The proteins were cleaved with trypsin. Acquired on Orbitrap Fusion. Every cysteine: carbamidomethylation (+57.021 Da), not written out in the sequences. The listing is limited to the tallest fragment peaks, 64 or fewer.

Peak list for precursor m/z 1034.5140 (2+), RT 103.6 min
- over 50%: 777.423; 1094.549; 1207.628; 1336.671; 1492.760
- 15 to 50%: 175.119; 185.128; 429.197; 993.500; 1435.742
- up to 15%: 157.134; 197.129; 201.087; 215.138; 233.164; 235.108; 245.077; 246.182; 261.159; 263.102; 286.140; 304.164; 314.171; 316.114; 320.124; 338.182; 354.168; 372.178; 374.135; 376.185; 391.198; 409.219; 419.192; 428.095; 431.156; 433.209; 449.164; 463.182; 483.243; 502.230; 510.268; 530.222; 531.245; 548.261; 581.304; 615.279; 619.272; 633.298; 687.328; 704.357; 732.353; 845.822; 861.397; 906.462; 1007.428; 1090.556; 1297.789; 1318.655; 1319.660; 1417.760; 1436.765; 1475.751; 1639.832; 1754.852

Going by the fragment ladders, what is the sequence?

A neutral mass of 2067.013 Da follows from the precursor at m/z 1034.5140 with charge 2+.

y ions, from the C-terminus, starting at water plus a proton (19.018):
y1 175.119: +156.101 = R
y2 338.182: +163.063 = Y
y3 409.219: +71.037 = A
y4 510.268: +101.049 = T
y5 581.304: +71.036 = A
y7 777.423: +196.119 = maybe P + V; order not shown
y8 906.462: +129.039 = E
y9 993.500: +87.038 = S
y10 1094.549: +101.049 = T
y11 1207.628: +113.079 = L/I
y12 1336.671: +129.043 = E
y13 1435.742: +99.071 = V
y14 1492.760: +57.018 = G
y15 1639.832: +147.072 = F
y16 1754.852: +115.020 = D
From the last y ion up to MH+: 313.17 = an unresolved gap

b ions in order from the N-terminus, measured from a proton (1.007):
b2 185.128: +184.121 = maybe A + L/I; order not shown
b3 314.171: +129.043 = E
b4 429.197: +115.026 = D
b? 732.353: +303.156 = maybe F + R, or M(+15.99) + R; order not shown
b? 861.397: +129.044 = E

From these steps alone: [184.121 Da]EDFGVELTSE[196.119 Da]ATAYR. Mass does not tell L from I, so L stands for either.

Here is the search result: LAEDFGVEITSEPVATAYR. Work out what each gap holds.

184.121: LA, 184.121 by calculation
196.119: PV, 196.121 by calculation
Its calculated mass is 2067.016 Da, and the precursor gives 2067.013.

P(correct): 99%
Fragment matches: 157.134 is a2, 175.119 is y1, 185.128 is b2, 197.129 is int PV, 201.087 is int AE, 215.138 is int IT, 235.108 is int AY, 245.077 is int ED, 263.102 is int DF, 286.140 is int GVE, 304.164 is int FGV, 314.171 is b3, 316.114 is int AED, 320.124 is int DFG, 338.182 is y2, 409.219 is y3, 419.192 is int DFGV, 429.197 is b4, 433.209 is int FGVE, 449.164 is int EDFG, 463.182 is int AEDF, 510.268 is y4, 581.304 is y5, 615.279 is b6-H2O, 704.357 is a7, 732.353 is b7, 777.423 is y7, 861.397 is b8, 906.462 is y8, 993.500 is y9, 1094.549 is y10, 1207.628 is y11, 1318.655 is y12-H2O, 1319.660 is y12-H2O 13C, 1336.671 is y12, 1435.742 is y13, 1492.760 is y14, 1639.832 is y15, 1754.852 is y16